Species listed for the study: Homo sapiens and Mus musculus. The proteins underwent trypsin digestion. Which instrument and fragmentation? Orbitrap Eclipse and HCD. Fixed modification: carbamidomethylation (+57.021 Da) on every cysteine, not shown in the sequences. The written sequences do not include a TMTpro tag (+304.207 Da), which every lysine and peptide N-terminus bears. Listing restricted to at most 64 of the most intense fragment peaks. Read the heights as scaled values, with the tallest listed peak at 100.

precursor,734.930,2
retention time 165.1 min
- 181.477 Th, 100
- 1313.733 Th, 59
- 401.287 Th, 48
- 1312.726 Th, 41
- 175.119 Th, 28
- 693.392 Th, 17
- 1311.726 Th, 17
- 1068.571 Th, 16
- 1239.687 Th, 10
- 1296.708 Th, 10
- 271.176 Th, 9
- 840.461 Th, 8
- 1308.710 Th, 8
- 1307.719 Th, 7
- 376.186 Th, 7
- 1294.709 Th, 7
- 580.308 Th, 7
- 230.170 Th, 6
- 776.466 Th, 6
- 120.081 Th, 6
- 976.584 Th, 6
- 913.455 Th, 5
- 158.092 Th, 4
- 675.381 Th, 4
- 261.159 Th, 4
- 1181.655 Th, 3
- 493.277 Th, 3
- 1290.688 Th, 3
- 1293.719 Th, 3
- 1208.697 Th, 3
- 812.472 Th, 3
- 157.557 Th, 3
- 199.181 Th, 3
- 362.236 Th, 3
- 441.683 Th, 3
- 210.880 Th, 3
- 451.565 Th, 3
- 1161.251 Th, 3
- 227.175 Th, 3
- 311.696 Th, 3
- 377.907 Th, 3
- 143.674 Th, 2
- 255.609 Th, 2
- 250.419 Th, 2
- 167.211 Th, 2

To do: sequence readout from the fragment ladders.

The precursor appears at m/z 734.930 with charge 2+; its neutral mass is 1467.845 Da.

y-ion series, C-terminus onward, starting at 19.018 (water plus a proton):
y1 175.119: +156.101 = R
y3 401.287: +226.168 = tentatively L/I + L/I
y(n) 776.466: +375.179 = a gap, not read here
y(n) 976.584: +200.118 = a gap that fits L/I + S, or T + V (order open)
The whole peptide (MH+) lies 492.27 above the last y ion, matching a gap that fits G + M, or S + T, after taking off the terminal +304.21 (order open)

b series, reading in from the N-terminus, initial value a proton (1.007):
b1 362.236: +361.229 = G with the terminal +304.21
b2 493.277: +131.041 = M
b3 580.308: +87.031 = S
b4 693.392: +113.084 = L/I
b5 840.461: +147.069 = F
b7 1068.571: +228.110 = a gap that fits D + L/I, or E + V, or M + P (order open)
b8 1181.655: +113.084 = L/I
What remains between the final b ion and the whole peptide (MH+, less water)? 269.19 = a gap that fits L/I + R (order open)

The complement of y 175.119 lies 113.09 from b 1181.655: L/I

That gives GMSLF<gap 228.110>LLR; these steps do not settle the rest. Any L could be I.

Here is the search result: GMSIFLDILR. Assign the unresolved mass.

Gap 228.110 -> LD (228.111)
The peptide's calculated mass is 1467.844 Da.

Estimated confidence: very high
Fragment ions: 401.287 y3+, 175.119 y1+, 693.392 b4+, 1068.571 b7+, 271.176 y2-NH3+, 840.461 b5+, 376.186 FLD internal, 580.308 b3+, 776.466 y6+, 120.081 immonium F, 976.584 y8+, 158.092 y1-NH3+, 675.381 b4-H2O+, 1181.655 b8+, 493.277 b2+, 362.236 b1+